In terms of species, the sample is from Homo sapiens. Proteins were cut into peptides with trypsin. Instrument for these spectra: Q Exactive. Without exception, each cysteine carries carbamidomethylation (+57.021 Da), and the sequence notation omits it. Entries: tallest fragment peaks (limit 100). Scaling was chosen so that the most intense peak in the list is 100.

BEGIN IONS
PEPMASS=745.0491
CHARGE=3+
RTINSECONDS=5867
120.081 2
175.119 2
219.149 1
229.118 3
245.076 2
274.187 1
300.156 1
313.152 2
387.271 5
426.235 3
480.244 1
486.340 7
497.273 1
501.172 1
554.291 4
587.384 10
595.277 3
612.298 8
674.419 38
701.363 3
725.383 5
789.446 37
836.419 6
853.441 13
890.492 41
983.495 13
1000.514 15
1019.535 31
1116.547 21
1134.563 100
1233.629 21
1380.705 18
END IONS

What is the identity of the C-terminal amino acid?
It is arginine (R).

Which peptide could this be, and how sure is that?
1. LDAPTNLQFVN[+0.9840]ETDSTVLVR 99%

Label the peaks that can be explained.
175.119 y(1) +R
274.187 y(2) +V
387.271 y(3) +L
486.340 y(4) +V
587.384 y(5) +T
674.419 y(6) +S
789.446 y(7) +D
890.492 y(8) +T
1019.535 y(9) +E
1134.563 y(10) +N[+0.9840]
1233.629 y(11) +V
1380.705 y(12) +F
229.118 b(2) +LD
300.156 b(3) +A
612.298 b(6) +PTN
725.383 b(7) +L
853.441 b(8) +Q
1000.514 b(9) +F
1116.547 y(10)-H2O
480.244 b(5)-H2O
595.277 b(6)-NH3
836.419 b(8)-NH3
245.076 int N[+0.9840]E
313.152 int PTN
426.235 int PTNL
554.291 int PTNLQ
701.363 int PTNLQF
120.081 imm(F)

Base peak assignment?
m/z 1134.563 is due to y(10), that is, the last 10 residues (NETDSTVLVR), charge 1+.

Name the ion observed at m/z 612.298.
The ion b(6) accounts for m/z 612.298: the first 6 residues (LDAPTN), charge 1+.

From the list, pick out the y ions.
y1, y2, y3, y4, y5, y6, y7, y8, y9, y10, y11 and y12.

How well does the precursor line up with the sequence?
The computed m/z is 745.0497; the error is therefore -0.9 ppm.